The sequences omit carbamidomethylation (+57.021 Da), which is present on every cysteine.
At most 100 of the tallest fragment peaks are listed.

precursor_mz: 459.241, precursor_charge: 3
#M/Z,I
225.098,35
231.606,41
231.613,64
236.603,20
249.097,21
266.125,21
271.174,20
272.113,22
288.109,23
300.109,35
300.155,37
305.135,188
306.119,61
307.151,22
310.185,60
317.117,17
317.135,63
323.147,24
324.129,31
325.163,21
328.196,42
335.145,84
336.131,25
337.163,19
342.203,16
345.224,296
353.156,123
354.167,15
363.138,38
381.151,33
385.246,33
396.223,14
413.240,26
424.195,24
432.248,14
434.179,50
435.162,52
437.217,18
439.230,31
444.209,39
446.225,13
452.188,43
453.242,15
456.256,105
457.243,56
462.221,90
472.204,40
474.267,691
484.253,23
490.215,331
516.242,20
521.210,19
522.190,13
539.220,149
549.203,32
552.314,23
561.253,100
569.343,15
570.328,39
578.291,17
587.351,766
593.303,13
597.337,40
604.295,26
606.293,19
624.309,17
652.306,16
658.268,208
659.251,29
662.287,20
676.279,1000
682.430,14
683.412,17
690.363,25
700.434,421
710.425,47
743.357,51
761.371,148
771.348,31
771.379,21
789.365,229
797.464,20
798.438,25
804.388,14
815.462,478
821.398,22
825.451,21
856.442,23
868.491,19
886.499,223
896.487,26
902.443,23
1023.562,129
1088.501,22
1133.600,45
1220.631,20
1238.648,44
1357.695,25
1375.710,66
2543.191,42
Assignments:
b6: 676.28
y5: 587.35
y4: 474.27
y7: 815.46
y6: 700.43
b4: 490.22
y3: 345.22
b7: 789.37
y8: 886.50
b6-H2O: 658.27
a7: 761.37
y9: 1023.56
b3: 353.16
y4-H2O: 456.26
b5: 561.25
a4: 462.22
b3-H2O: 335.15
precursor: 1375.71
y4-NH3: 457.24
y10-H2O: 1133.60
y11: 1238.65
internal QHAD: 452.19
y3-NH3: 328.20
b4-H2O: 472.20
y5-NH3: 570.33
internal ADL: 300.16
b2: 225.10
b7-H2O: 771.35
internal HAD: 324.13
b6-NH3: 659.25
internal ADLL: 413.24
b3-NH3: 336.13
y7-NH3: 798.44
internal SQHA: 424.20
b8: 902.44
internal QH: 266.13
a3: 325.16
y11-H2O: 1220.63
b4-H2O^2: 236.60
y2-NH3: 271.17
y8-H2O: 868.49
internal QHA: 337.16
internal HADL: 437.22
y6-NH3: 683.41
internal DLL: 342.20
y5-H2O: 569.34
y6-H2O: 682.43
Best candidate: HSQHADLLEGIR (very strong, 99%)
Modifications: none; Chemical formula: C58H94N20O19; Share of listed intensity explained: 78%; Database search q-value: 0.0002; From protein: ATP synthase subunit alpha (atpA, B8H5I2); Protein's organism: Caulobacter vibrioides; Termini: one end was not made by the enzyme; Order not fixed by the main ion series: G10-R12

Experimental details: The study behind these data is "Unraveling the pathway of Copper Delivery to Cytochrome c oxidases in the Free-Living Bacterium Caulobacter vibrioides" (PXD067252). The sample material stems from Caulobacter vibrioides NA1000. Conditions of this sample: strain: NA1000; material: whole cells. The digest was prepared with trypsin. Mass spectrometer: timsTOF Pro.